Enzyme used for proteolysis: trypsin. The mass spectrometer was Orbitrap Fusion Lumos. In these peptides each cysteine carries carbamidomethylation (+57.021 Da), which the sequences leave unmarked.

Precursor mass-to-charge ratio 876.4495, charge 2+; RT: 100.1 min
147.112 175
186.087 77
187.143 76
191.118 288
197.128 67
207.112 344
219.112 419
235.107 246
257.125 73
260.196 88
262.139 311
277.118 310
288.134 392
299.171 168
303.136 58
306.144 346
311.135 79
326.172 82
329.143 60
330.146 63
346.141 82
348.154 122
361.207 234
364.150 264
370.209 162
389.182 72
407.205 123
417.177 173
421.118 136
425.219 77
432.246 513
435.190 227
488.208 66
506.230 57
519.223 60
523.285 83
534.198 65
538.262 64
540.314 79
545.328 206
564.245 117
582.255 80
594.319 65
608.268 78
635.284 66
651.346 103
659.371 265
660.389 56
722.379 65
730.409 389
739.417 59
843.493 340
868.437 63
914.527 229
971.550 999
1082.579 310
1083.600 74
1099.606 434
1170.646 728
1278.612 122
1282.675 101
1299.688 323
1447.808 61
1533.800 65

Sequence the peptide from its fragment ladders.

Precursor neutral mass is 1750.884 Da (m/z 876.4495, charge state 2+).

The y-ion series, read from the C-terminus, with a start of 19.018 (water plus a proton):
y1 147.112: +128.094 = K
y2 262.139: +115.027 = D
y3 361.207: +99.068 = V
y4 432.246: +71.039 = A
y5 545.328: +113.082 = L/I
y6 659.371: +114.043 = N
y7 730.409: +71.038 = A
y8 843.493: +113.084 = L/I
y9 914.527: +71.034 = A
y10 971.550: +57.023 = G
y11 1099.606: +128.056 = Q
y12 1170.646: +71.040 = A
y13 1299.688: +129.042 = E
y15 1533.800: +234.112 = possibly A + Y, or F + S, or H + P (order not shown)
Last y -> MH+ (whole peptide): 218.09 = possibly A + F, or A + M(+15.99), or M + S (order not shown)

We read the b series from the N-terminus, starting from a proton (1.007):
b2 219.112: +218.105 = possibly A + F (order not shown)
b3 306.144: +87.032 = S
b5 582.255: +276.111 = possibly E + F (order not shown)

The complement of y 1299.688 lies 147.07 from b 306.144: F

Combined: (218.105 Da)SFEAQGALANLAVDK. These steps give only the mass of each gap. I and L are not distinguished.

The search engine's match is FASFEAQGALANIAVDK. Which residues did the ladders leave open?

FA weighs 218.106, for the gap of 218.105.
Calculated mass 1750.889 Da; observed 1750.884 Da.

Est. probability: 0.99
What each peak is: 147.112 (y1); 186.087 (int. QG); 191.118 (a2); 207.112 (int. SF-28); 219.112 (b2); 235.107 (int. SF); 257.125 (int. AQG); 262.139 (y2); 277.118 (int. FE); 288.134 (b3-18); 299.171 (int. LAN); 306.144 (b3); 311.135 (int. EAQ-18); 329.143 (int. EAQ); 330.146 (int. FEA-18); 346.141 (int. SFE-18); 348.154 (int. FEA); 361.207 (y3); 364.150 (int. SFE); 370.209 (int. QGAL); 432.246 (y4); 545.328 (y5); 564.245 (b5-18); 582.255 (b5); 635.284 (b6-18); 659.371 (y6); 730.409 (y7); 843.493 (y8); 914.527 (y9); 971.550 (y10); 1082.579 (y11-17); 1099.606 (y11); 1170.646 (y12); 1299.688 (y13); 1533.800 (y15)